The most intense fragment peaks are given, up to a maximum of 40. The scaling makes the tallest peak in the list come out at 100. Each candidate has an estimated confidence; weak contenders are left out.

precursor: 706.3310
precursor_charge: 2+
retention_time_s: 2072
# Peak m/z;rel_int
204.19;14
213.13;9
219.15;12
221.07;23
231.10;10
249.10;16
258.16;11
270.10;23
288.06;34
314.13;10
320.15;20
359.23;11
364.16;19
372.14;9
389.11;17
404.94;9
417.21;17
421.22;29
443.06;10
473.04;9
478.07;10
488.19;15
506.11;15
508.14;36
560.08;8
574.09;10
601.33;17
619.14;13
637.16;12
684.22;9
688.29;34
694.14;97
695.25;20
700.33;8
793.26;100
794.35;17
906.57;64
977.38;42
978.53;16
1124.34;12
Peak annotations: y8 793.26 | y7 694.14 | y9 906.57 | y10 977.38 | y5 508.14 | b3 288.06 | y4 421.22 | b3-H2O 270.10 | y7 isotope 695.25 | y3 364.16 | b4-H2O 417.21 | y8 isotope 794.35 | b6-H2O 601.33 | y10 isotope 978.53 | b5 506.11 | b5-H2O 488.19 | y2 204.19 | b6 619.14 | y6 637.16 | y11 1124.34 | a5 478.07 | b7-H2O 700.33
Plausible peptides:
1. GETFAIVGESGC[+57.0215]GK	0.99
Theoretical neutral mass: 1410.6449 Da
Matched intensity: 73%
Backbone bonds with an ion: 10 of 13
From protein: Dipeptide transport ATP-binding protein DppD (dppD, P26905)
Position in protein: 34-47
Neutral mass: 1410.647 Da
Order not shown by the fragments: G1-T3, G13-K14

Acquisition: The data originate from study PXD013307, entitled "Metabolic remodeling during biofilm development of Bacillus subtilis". The sample under study is from Bacillus subtilis subsp. subtilis NCIB 3610 = ATCC 6051 = DSM 10. The sample: strain: NCIB 3610; material: pellicle biofilm cells; time: 32 h. The peptides come from proteins digested with trypsin. The data were collected using HCD fragmentation. MS2 resolution: low (0.5 m/z tolerance).